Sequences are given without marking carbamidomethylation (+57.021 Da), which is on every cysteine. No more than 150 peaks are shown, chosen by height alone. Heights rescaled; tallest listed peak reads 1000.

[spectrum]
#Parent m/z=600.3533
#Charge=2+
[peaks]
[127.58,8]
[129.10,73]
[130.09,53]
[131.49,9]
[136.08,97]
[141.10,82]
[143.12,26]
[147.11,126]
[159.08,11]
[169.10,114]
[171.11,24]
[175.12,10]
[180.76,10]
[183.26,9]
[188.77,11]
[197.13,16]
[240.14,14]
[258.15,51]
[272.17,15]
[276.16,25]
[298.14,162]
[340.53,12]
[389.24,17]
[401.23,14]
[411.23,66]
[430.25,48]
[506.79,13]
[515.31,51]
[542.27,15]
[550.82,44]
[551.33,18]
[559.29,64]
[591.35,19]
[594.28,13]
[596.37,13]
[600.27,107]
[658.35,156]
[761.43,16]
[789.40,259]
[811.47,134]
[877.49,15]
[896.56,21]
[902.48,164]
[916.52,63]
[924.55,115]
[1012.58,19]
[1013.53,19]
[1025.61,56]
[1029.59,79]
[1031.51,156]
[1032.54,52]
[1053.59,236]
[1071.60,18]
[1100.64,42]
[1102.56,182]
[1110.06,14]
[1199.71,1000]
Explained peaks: 147.11 y1 +K; 276.16 y2 +E; 389.24 y3 +L; 916.52 y7; 1029.59 y8 +I; 515.31 y8++; 1100.64 y9 +A; 550.82 y9++; 171.11 b2 +VA; 811.47 b7; 924.55 b8 +L; 1053.59 b9 +E; 129.10 y1-H2O; 130.09 y1-NH3; 258.15 y2-H2O; 1012.58 y8-NH3; 506.79 y8-NH3++; 143.12 a2; 896.56 a8; 591.35 parent-H2O++; 1199.71 parent
Suggested sequence: VAILREELEK, probability 99%
Modifications: none
Chemical formula: C53H94N14O17
Cleavages seen: 6 of 9
Observed mass: 1198.692 Da
Order not shown by the fragments: L4-E7

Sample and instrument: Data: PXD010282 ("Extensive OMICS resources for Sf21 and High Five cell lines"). Organisms in this study: Spodoptera frugiperda and Trichoplusia ni. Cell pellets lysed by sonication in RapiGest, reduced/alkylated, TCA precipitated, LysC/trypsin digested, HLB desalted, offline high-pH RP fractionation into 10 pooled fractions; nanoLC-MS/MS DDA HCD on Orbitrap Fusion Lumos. Sample conditions: strain: High Five; material: cells; extract: tryptic peptides, high pH reversed-phase prefractionated; method: MaxQuant Andromeda peak list, HCD FTMS. Protein digestion was performed with trypsin. The peak lists were processed by MaxQuant, which moves fragments of known charge to their 1+ m/z.